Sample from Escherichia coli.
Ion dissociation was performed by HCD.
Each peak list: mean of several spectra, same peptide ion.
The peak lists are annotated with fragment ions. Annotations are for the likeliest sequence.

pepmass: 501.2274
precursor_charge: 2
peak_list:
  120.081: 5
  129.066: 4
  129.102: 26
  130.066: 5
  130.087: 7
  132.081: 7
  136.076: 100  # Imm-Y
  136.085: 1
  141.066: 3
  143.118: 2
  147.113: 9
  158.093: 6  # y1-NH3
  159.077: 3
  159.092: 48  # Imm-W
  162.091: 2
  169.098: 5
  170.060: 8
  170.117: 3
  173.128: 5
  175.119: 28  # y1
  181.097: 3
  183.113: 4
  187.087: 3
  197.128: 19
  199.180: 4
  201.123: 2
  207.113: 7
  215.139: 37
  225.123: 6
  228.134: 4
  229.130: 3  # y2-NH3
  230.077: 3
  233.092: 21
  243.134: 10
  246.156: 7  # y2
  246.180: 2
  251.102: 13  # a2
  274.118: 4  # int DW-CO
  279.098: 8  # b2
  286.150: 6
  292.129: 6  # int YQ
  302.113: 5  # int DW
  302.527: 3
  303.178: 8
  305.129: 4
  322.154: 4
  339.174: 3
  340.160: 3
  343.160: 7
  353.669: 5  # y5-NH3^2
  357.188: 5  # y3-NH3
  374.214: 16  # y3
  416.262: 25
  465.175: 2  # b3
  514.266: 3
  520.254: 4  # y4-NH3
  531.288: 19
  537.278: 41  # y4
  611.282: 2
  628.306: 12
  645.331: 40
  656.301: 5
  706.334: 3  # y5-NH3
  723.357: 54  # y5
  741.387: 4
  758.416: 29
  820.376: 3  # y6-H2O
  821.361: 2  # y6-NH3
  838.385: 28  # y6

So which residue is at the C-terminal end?
Arginine (R)

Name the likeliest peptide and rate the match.
YDWYQAR
Certainty: 0.99
Close rivals: n/a